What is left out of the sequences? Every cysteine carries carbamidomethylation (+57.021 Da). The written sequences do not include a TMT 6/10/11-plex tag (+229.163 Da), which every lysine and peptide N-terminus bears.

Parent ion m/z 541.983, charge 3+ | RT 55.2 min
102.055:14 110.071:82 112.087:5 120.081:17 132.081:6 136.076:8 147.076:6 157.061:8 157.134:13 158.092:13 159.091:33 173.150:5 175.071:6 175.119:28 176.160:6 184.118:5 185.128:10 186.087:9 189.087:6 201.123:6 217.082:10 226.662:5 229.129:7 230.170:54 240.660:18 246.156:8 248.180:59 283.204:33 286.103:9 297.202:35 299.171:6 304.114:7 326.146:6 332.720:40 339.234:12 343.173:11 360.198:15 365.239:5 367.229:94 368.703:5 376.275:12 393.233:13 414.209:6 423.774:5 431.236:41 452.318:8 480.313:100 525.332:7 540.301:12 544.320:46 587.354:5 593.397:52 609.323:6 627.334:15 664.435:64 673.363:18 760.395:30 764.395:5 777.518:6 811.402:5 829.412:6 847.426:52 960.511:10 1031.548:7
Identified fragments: 175.119 (y1), 246.156 (y2), 360.198 (y3), 431.236 (y4), 544.320 (y5), 673.363 (y6), 760.395 (y7), 847.426 (y8), 960.511 (y9), 1031.548 (y10), 367.229 (b1), 184.118 (b1²⁺), 480.313 (b2), 240.660 (b2²⁺), 593.397 (b3), 297.202 (b3²⁺), 664.435 (b4), 332.720 (b4²⁺), 777.518 (b5), 158.092 (y1-NH3), 229.129 (y2-NH3), 343.173 (y3-NH3), 414.209 (y4-NH3), 829.412 (y8-H2O), 423.774 (b6-H2O²⁺), 339.234 (a1), 452.318 (a2), 147.076 (internal-SS-CO), 157.061 (internal-SS-H2O), 157.134 (internal-LA-CO), 175.071 (internal-SS), 185.128 (internal-LA), 186.087 (internal-AN), 189.087 (internal-SE-CO), 201.123 (internal-LS), 217.082 (internal-SE), 286.103 (internal-SSE-H2O), 299.171 (internal-LAN), 304.114 (internal-SSE), 102.055 (imm. E), 110.071 (imm. H), 112.087 (imm. R-NH3), 230.170 (tag ion)
Peptide: HLLALSSELANAR (prob. 99%)
Molecular formula: C68[13C]4H123N20[15N]O21
Monoisotopic mass: 1622.9307 Da
Backbone bonds with an ion: 12 of 12
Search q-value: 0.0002
Source protein: Moesin a (MSN, A0A669F777)
Residues: 551-563
Organism: Oreochromis niloticus
Residues the ladder does not order: none

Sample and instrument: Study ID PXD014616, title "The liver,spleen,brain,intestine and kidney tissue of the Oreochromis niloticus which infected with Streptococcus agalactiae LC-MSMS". The sample is from Oreochromis niloticus niloticus. Proteins were cut into peptides with trypsin. Instrument used: Q Exactive. Fragmentation used: HCD.